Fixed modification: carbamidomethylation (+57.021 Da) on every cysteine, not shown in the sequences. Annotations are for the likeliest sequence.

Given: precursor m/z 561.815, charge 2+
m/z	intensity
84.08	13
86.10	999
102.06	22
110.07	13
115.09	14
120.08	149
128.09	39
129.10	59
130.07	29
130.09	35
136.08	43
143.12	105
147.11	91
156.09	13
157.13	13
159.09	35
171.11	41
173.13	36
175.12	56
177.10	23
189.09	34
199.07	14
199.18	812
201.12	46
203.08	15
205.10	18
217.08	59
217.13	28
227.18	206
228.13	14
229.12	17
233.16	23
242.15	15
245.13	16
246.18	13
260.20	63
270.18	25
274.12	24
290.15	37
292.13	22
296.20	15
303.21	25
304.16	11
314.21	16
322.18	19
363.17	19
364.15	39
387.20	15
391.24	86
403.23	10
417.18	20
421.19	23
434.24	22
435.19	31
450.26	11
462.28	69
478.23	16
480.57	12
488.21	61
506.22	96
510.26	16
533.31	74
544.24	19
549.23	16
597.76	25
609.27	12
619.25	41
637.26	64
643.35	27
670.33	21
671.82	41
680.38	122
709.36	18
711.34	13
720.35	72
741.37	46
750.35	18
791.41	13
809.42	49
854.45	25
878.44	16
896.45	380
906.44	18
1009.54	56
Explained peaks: 147.11 -> y(1) +K; 260.20 -> y(2) +I; 391.24 -> y(3) +M; 533.31 -> y(5) +AA; 680.38 -> y(6) +F; 809.42 -> y(7) +E; 896.45 -> y(8) +S; 1009.54 -> y(9) +L; 227.18 -> b(2) +LL; 314.21 -> b(3) +S; 129.10 -> y(1)-H2O; 130.09 -> y(1)-NH3; 791.41 -> y(7)-H2O; 878.44 -> y(8)-H2O; 296.20 -> b(3)-H2O; 199.18 -> a(2); 173.13 -> int(LS-CO); 189.09 -> int(SE-CO); 199.07 -> int(SE-H2O); 201.12 -> int(LS); 203.08 -> int(AM); 217.08 -> int(SE); 245.13 -> int(MI); 274.12 -> int(AAM); 290.15 -> int(FAA); 364.15 -> int(SEF); 387.20 -> int(AAMI); 421.19 -> int(FAAM); 435.19 -> int(SEFA); 84.08 -> immonium K-NH3; 86.10 -> immonium L/I; 102.06 -> immonium E; 120.08 -> immonium F
Suggested sequence: LLSEFAAMIK
Posterior probability: 0.99
Elemental formula: C52H87N11O14S
Explained intensity: 71%
Bonds covered: 8 of 9
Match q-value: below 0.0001
Order not shown by the fragments: none

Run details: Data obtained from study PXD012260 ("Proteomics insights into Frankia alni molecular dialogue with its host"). Biological source: Frankia alni ACN14a. Recorded for this sample: strain: ACN14a. Enzymatic digestion was performed using trypsin. MS used: Q Exactive.